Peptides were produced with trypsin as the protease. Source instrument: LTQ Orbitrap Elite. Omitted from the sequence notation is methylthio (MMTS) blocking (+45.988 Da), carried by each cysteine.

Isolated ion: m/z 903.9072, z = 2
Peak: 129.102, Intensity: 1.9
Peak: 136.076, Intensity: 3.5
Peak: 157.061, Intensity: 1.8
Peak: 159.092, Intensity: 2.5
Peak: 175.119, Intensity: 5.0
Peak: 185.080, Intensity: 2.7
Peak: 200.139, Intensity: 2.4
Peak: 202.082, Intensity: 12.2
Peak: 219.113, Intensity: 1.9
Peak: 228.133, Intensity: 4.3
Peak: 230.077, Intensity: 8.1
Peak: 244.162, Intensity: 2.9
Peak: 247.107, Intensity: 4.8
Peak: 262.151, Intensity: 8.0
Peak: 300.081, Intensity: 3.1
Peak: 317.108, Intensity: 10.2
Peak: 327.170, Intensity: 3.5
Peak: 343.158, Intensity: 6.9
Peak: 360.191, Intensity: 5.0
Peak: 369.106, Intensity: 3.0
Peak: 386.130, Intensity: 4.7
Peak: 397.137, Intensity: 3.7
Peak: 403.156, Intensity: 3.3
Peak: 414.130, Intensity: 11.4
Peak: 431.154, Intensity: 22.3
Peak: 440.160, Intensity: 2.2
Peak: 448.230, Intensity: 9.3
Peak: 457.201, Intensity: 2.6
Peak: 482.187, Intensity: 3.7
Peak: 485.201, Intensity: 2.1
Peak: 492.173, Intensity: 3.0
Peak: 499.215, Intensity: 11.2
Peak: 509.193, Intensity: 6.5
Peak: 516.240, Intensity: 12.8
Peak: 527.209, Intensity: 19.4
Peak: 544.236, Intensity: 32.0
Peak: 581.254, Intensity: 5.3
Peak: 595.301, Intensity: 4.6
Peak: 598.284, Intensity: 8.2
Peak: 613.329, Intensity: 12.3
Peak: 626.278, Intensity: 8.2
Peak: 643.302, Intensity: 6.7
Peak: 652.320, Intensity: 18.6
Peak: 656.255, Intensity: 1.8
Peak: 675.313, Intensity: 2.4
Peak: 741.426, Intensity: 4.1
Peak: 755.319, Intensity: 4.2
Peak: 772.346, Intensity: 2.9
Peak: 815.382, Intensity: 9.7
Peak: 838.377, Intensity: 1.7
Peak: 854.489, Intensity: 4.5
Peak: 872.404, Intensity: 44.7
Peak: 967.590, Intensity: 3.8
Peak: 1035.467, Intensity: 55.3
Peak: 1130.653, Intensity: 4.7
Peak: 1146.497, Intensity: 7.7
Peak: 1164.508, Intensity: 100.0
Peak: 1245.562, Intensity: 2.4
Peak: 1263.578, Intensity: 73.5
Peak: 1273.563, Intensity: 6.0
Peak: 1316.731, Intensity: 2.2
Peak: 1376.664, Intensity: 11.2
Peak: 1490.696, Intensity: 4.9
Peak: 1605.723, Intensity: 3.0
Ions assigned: 136.076 is immonium Y | 159.092 is immonium W | 175.119 is y1 | 200.139 is int(NL-CO) | 202.082 is b2 | 228.133 is int(NL) | 230.077 is int(ND) | 300.081 is b3-NH3 | 317.108 is b3 | 403.156 is a4 | 414.130 is b4-NH3 | 431.154 is b4 | 448.230 is y3 | 457.201 is int(NDNL) | 516.240 is a5 | 527.209 is b5-NH3 | 544.236 is b5 | 595.301 is y4 | 626.278 is b6-NH3 | 643.302 is b6 | 652.320 is y5 | 755.319 is b7-NH3 | 772.346 is b7 | 815.382 is y6 | 872.404 is y7 | 1035.467 is y8 | 1146.497 is y9-H2O | 1164.508 is y9 | 1245.562 is y10-H2O | 1263.578 is y10 | 1376.664 is y11 | 1490.696 is y12 | 1605.723 is y13
Proposed peptide: SNDNLVEYGYGFW(ox)AR
P(correct): 45%
Could also be: anything else [55%]
Measured neutral mass: 1805.800 Da